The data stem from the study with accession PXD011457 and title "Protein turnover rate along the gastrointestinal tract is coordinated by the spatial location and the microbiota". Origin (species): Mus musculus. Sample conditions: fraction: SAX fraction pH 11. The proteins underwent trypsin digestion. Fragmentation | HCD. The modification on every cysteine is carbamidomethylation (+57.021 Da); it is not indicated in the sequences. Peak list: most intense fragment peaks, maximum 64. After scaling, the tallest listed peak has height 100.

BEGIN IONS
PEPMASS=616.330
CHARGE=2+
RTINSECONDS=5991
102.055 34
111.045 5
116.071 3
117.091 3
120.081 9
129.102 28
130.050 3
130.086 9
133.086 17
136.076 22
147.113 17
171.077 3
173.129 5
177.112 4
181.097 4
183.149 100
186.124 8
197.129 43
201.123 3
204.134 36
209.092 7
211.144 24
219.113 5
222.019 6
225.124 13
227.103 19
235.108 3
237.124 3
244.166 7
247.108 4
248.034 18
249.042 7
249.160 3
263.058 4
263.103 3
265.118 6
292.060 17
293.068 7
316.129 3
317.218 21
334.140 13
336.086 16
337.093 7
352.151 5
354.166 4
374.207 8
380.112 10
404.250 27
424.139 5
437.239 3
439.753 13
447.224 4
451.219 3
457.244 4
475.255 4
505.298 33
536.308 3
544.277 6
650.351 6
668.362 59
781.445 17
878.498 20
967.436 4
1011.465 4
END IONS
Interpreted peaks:
- 147.11: y1+
- 204.13: y2+
- 317.22: y3+
- 404.25: y4+
- 505.30: y5+
- 668.36: y6+
- 781.45: y7+
- 878.50: y8+
- 439.75: y8++
- 225.12: b2+
- 354.17: b3+
- 451.22: b4+
- 129.10: y1-H2O+
- 130.09: y1-NH3+
- 186.12: y2-H2O+
- 650.35: y6-H2O+
- 197.13: a2+
- 173.13: int SL-CO
- 183.15: int PI-CO
- 201.12: int SL
- 209.09: int EP-H2O
- 211.14: int PI
- 227.10: int EP
- 237.12: int YT-CO
- 247.11: int YT-H2O
- 265.12: int YT
- 334.14: int YTS-H2O
- 352.15: int YTS
- 374.21: int PIY
- 475.26: int PIYT
- 102.06: immonium E
- 136.08: immonium Y
Peptide candidates:
1. [Gln->pyro-Glu]-QLEPIYTSLGK, probability 0.99
Modifications: cyclisation to pyroglutamate on the N-terminus
Chemical formula: C57H90N12O18
Calculated mass: 1230.6496 Da
Intensity explained: 75%
Bond coverage: 9 of 10
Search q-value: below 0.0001
Protein match: Protein disulfide-isomerase A4 (Pdia4, P08003)
Order taken from the database: Q1-L2